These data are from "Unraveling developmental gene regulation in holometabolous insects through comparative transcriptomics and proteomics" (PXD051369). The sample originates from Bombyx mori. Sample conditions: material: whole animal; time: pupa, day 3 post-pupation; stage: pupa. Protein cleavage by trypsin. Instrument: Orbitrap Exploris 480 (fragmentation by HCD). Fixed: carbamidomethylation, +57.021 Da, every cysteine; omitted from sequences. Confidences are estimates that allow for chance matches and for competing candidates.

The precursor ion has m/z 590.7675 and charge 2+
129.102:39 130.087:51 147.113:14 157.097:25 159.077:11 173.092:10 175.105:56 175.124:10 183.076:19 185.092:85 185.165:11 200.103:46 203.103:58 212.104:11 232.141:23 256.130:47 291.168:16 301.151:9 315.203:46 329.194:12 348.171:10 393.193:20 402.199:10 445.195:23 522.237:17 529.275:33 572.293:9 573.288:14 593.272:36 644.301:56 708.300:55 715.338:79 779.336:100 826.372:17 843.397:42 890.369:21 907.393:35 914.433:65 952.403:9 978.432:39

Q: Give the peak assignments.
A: 393.19 (y(3)) | 522.24 (y(4)) | 593.27 (y(5)) | 708.30 (y(6)) | 779.34 (y(7)) | 907.39 (y(8)) | 978.43 (y(9)) | 203.10 (b(2)) | 402.20 (b(4)) | 329.19 (y(3)-CH4SO) | 529.28 (y(5)-CH4SO) | 644.30 (y(6)-CH4SO) | 715.34 (y(7)-CH4SO) | 843.40 (y(8)-CH4SO) | 890.37 (y(8)-NH3) | 445.20 (y(8)-H2O++) | 914.43 (y(9)-CH4SO) | 185.09 (b(2)-H2O) | 256.13 (b(3)-H2O) | 175.11 (a(2)) | 173.09 (int(TA)) | 200.10 (int(AQ)) | 301.15 (int(TAQ))

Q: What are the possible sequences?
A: TTAQADAEAM[+15.9949]R
Probability: 99%

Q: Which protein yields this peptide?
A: Lipid scramblase CLPTM1L (A0A8R1WKX6), residues 390 to 400.

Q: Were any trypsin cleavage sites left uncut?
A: No, none.